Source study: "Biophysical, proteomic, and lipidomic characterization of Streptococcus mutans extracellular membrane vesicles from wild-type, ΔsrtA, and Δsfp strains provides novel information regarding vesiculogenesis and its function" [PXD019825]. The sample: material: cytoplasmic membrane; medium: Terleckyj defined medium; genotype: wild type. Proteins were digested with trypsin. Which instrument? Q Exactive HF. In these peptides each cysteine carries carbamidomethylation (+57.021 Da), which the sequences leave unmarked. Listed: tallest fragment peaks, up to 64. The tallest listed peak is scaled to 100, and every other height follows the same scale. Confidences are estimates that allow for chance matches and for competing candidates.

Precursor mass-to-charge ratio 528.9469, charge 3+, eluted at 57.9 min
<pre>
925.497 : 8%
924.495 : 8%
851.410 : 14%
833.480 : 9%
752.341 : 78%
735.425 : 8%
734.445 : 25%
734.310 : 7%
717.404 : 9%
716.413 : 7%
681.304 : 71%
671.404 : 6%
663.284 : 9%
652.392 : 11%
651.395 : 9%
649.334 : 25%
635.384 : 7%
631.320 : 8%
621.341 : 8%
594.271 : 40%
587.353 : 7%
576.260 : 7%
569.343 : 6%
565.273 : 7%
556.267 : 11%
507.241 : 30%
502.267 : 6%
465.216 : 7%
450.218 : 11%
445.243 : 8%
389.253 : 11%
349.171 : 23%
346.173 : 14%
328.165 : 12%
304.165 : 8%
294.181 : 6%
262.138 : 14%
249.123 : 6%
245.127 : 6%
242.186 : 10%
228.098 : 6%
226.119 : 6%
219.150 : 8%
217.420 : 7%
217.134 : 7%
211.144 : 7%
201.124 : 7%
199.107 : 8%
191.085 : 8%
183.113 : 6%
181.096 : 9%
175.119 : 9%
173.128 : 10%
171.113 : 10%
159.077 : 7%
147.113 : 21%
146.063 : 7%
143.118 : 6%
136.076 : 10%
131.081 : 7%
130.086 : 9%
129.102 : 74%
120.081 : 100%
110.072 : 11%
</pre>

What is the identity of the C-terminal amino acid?
K, lysine.

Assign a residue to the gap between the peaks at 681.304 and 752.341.
That is a gap of 71.037, so it matches alanine (A) (residue mass 71.037).

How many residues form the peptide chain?
It has 15 residues.

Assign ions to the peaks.
147.113 = y1 +K, 262.138 = y2 +D, 349.171 = y3 +S, 450.218 = y4 +T, 507.241 = y5 +G, 594.271 = y6 +S, 681.304 = y7 +S, 752.341 = y8 +A, 851.410 = y9 +V, 242.186 = b2 +LK, 389.253 = b3 +F, 587.353 = b5 +PT, 294.181 = b5++, 129.102 = y1-H2O, 130.086 = y1-NH3, 576.260 = y6-H2O, 569.343 = b5-H2O, 716.413 = b6-H2O, 131.081 = internal-AS-CO, 143.118 = internal-VA-CO, 159.077 = internal-AS, 171.113 = internal-VA, 181.096 = internal-PT-H2O, 199.107 = internal-PT, 217.134 = internal-FP-CO, 245.127 = internal-FP, 249.123 = internal-TF, 328.165 = internal-FPT-H2O, 346.173 = internal-FPT, 445.243 = internal-PTFV, 120.081 = imm. F

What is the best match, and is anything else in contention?
LKFPTFVASSGTSDK (99%)

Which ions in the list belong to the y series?
y1, y2, y3, y4, y5, y6, y7, y8 and y9.

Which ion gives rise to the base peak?
At m/z 120.081 the ion is imm. F, which denotes the immonium ion of phenylalanine.

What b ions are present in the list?
b2, b3 and b5.